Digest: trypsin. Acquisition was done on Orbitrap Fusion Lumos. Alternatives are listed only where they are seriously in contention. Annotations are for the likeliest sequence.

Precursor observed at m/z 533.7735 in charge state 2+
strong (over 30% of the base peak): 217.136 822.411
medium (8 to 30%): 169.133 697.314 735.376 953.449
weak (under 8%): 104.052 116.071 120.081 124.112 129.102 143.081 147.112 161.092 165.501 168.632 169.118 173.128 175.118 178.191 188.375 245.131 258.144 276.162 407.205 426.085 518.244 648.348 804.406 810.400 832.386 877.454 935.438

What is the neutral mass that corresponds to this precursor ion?
In daltons, 1065.532, from (m/z − 1.00728) × 2.

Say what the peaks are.
104.052 [imm(M)]; 175.118 [y1]; 217.136 [a2]; 245.131 [b2]; 407.205 [y3]; 648.348 [y5]; 735.376 [y6]; 804.406 [y7-18]; 822.411 [y7]; 935.438 [y8-18]; 953.449 [y8]

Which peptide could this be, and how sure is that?
IMSSIQTMR [near certain]